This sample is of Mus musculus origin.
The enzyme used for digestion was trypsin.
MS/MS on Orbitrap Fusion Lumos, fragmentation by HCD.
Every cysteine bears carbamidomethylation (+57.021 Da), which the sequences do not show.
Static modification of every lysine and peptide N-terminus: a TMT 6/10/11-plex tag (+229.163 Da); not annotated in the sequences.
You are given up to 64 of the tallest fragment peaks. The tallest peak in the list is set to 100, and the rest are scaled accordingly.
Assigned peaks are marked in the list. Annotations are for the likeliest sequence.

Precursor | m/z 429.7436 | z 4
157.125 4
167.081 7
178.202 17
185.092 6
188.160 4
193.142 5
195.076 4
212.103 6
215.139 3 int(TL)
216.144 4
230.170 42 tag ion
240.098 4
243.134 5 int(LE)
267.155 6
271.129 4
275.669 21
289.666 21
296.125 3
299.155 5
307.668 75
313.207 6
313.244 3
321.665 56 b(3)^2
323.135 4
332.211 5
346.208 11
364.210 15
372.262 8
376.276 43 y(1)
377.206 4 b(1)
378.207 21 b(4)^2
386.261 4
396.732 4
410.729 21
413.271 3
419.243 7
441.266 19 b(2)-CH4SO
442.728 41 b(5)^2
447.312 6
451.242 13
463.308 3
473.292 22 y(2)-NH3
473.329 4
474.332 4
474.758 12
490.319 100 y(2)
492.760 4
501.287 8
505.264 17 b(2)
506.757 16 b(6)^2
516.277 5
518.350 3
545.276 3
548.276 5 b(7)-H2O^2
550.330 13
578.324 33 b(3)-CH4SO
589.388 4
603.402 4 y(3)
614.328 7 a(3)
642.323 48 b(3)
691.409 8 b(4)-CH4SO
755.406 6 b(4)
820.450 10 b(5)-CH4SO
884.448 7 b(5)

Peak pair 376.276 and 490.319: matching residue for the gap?
That is a gap of 114.043, so it matches asparagine (N) (residue mass 114.043).

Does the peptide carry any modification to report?
Yes, oxidation on M1.

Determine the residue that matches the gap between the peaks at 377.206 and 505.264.
Measured gap 128.058 versus residue mass 128.059: a match to glutamine (Q).

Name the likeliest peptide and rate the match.
M[Oxidation]QHLEQTLNK
Conf.: 99%

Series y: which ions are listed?
y1, y2 and y3.

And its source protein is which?
Alpha-1-antitrypsin 1-2 (Serpina1b, P22599), residues 278 to 287; the same sequence is also encoded elsewhere (other genes: 2).